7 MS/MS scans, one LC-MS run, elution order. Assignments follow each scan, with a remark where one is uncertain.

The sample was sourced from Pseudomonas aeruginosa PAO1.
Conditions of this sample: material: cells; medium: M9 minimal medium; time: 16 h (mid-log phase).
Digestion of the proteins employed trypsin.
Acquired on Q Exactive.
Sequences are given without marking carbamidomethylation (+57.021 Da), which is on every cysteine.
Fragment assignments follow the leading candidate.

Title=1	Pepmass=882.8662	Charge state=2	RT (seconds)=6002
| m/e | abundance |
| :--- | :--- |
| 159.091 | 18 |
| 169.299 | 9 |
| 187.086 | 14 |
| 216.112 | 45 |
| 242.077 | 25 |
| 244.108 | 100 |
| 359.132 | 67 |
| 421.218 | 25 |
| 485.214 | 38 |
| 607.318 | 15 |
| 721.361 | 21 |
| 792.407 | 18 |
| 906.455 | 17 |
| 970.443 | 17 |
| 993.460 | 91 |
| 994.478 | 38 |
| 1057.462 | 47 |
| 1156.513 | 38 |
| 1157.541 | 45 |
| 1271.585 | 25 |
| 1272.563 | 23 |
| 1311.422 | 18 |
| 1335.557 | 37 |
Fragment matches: y3 +YM(+15.99)R 485.214 | y8 970.443 | y9 +S 1057.462 | y11 +DY 1335.557 | b2 +GW 244.108 | b3 +D 359.132 | y3-64 421.218 | y5-64 607.318 | y6-64 721.361 | a2 216.112 | imm. W 159.091
Possible sequences:
#1 GWDADYSNANSVYM(+15.99)R (confidence 90%)
Calculated mass: 1763.7209 Da; Precursor mass error: -1.8 ppm; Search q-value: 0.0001; Measured neutral mass: 1763.718 Da; Order not shown by the fragments: G1-W2, D5-Y6, N8-V12, Y13-R15

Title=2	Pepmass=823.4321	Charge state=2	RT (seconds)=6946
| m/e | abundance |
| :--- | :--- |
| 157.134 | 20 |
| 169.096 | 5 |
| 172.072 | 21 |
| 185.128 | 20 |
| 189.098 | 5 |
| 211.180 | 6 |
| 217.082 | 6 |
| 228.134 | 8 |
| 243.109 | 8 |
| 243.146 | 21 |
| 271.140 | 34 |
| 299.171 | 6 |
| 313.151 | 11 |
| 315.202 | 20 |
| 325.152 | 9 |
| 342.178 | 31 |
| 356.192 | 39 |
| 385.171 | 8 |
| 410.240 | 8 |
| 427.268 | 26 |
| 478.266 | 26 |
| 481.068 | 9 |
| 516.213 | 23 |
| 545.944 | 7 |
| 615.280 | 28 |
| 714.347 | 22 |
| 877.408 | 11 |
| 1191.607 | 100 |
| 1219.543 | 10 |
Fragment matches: y3 +PAK 315.202 | y4 +Y 478.266 | y11 1191.607 | b2 +AI 185.128 | b3 +N 299.171 | b4 +G 356.192 | a2 157.134 | int. PA 169.096 | int. NG 172.072 | int. SE 217.082 | int. IN 228.134 | int. NGV 271.140 | int. PASE 385.171 | int. PASEM 516.213 | int. PASEMV 615.280
Possible sequences:
#1 AINGVPASEMVVYPAK (confidence 90%)
Calculated mass: 1644.8545 Da; Precursor mass error: -3.0 ppm; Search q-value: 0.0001; Measured neutral mass: 1644.850 Da; Order not shown by the fragments: A1-I2, P6-V12, P14-K16

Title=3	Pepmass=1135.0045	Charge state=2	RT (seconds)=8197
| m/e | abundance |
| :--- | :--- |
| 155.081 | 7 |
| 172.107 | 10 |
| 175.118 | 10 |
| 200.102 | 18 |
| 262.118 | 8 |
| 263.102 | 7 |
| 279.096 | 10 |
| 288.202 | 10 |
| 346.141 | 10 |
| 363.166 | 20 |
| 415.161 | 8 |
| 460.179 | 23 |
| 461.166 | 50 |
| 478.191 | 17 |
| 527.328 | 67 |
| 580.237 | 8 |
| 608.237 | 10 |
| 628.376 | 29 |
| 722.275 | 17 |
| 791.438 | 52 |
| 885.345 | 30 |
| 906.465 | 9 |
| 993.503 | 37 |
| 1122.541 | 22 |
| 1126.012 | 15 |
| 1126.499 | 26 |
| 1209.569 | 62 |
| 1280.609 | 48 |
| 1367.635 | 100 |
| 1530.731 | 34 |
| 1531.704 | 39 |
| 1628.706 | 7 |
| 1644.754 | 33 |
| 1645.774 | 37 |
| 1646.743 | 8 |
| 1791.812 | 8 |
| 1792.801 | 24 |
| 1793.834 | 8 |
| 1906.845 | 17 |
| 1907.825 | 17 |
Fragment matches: y1 +R 175.118 | y2 +L 288.202 | y5 +PAA 527.328 | y6 +T 628.376 | y7 +Y 791.438 | y8 +D 906.465 | y9 +S 993.503 | y10 +E 1122.541 | y11 +S 1209.569 | y12 +A 1280.609 | y13 +S 1367.635 | y15 +NY 1644.754 | y16 +F 1791.812 | y17 +D 1906.845 | b2 +QA 200.102 | b3 +Y 363.166 | b4 +D 478.191 | b3-17 346.141 | b4-18 460.179 | b4-17 461.166 | b5-17 608.237 | b6-17 722.275 | b7-17 885.345 | a2 172.107 | parent-17^2 1126.499 | int. FN 262.118 | int. DF 263.102 | int. YD 279.096
Possible sequences:
#1 QAYDFNYSASESDYTPAALR (confidence 99%)
Calculated mass: 2267.9971 Da; Precursor mass error: -1.2 ppm; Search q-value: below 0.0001; Measured neutral mass: 2267.994 Da; Order not shown by the fragments: Q1-A2, N6-Y7, P16-A18

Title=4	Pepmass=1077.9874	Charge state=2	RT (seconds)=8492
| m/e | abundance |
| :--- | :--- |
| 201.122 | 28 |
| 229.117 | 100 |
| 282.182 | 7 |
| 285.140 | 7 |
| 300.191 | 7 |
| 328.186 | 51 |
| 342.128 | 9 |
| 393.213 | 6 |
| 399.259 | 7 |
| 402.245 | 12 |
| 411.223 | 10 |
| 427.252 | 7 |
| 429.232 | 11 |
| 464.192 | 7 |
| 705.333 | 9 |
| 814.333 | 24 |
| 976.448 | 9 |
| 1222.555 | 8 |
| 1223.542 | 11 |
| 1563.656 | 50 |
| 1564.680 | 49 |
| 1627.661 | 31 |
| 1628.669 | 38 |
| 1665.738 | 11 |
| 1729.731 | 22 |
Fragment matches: y3 +LNR 402.245 | y6 +MGD 705.333 | y9 +GDV 976.448 | y14 1627.661 | y14^2 814.333 | b2 +VE 229.117 | b3 +V 328.186 | b4 +V 427.252 | y11-64 1222.555 | b14-18 1563.656 | a2 201.122 | a3 300.191 | a4 399.259 | int. PED 342.128 | int. EVVT 429.232 | y14+i 1628.669
Possible sequences:
#1 VEVVTPEDYM(+15.99)GDVMGDLNR (confidence 90%)
Calculated mass: 2153.9609 Da; Precursor mass error: -0.3 ppm; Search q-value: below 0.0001; Measured neutral mass: 2153.960 Da; Order not shown by the fragments: V1-E2, P6-M10, G11-V13, M14-D16, L17-R19

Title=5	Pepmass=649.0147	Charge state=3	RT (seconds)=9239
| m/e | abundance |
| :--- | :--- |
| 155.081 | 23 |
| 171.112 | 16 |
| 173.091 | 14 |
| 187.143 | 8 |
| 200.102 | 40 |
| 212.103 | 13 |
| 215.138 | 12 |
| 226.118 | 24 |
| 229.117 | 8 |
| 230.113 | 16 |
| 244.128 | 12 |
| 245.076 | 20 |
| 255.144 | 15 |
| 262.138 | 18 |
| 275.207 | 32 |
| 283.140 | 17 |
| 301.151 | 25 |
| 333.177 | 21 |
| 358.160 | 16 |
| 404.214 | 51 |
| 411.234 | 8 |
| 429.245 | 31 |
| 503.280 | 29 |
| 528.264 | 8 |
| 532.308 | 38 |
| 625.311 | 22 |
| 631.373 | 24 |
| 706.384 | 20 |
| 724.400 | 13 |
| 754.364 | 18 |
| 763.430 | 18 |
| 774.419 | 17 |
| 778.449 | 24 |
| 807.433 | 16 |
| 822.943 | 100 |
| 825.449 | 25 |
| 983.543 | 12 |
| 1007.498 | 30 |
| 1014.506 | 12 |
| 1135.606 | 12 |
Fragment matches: none
Possible sequences: no peptide assigned
Measured neutral mass: 1944.022 Da

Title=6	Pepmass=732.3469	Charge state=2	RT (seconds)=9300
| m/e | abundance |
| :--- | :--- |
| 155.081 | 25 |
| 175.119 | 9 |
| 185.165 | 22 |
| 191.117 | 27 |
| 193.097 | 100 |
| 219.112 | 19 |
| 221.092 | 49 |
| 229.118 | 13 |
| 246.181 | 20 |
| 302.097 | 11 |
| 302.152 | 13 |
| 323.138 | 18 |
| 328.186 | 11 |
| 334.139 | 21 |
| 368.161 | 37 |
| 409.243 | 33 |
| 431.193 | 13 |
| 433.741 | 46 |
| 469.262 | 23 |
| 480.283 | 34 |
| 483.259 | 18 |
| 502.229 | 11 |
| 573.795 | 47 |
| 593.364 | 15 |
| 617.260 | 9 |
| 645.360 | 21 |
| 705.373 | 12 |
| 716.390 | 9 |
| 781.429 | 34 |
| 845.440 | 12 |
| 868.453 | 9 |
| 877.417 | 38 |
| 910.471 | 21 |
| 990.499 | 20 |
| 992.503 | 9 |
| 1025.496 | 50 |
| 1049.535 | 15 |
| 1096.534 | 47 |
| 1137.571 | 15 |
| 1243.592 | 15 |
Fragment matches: y2 +VK 246.181 | y3 +Y 409.243 | y4 +A 480.283 | y5 +L 593.364 | y7 +GM 781.429 | y8 +E 910.471 | y9 +D 1025.496 | y10 +A 1096.534 | y11 +F 1243.592 | b2 +GY 221.092 | b3 +F 368.161 | a2 193.097 | int. FA-28 191.117 | int. FA 219.112 | int. DEG 302.097 | int. GML 302.152 | int. FAD 334.139 | int. EGML 431.193
Possible sequences:
#1 GYFADEGMLAYVK (confidence 99%)
Calculated mass: 1462.6803 Da; Precursor mass error: -0.7 ppm; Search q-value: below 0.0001; Measured neutral mass: 1462.679 Da; Order not shown by the fragments: G1-Y2, G7-M8, V12-K13

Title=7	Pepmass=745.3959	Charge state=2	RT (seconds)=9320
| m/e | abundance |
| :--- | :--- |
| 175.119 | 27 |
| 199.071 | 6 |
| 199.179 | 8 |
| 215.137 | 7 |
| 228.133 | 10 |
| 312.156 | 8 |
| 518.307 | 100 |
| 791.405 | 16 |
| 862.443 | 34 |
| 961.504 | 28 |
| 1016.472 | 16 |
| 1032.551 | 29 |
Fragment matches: y1 +R 175.119 | y4 +PFV 518.307 | y7 +SAD 791.405 | y8 +A 862.443 | y9 +V 961.504 | y10 +A 1032.551 | int. GLG 228.133
Possible sequences:
#1 VGLGMAVASADPFVR (confidence 90%)
Calculated mass: 1488.7759 Da; Precursor mass error: +0.9 ppm; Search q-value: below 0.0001; Measured neutral mass: 1488.777 Da; Order not shown by the fragments: V1-M5, S9-D11, P12-V14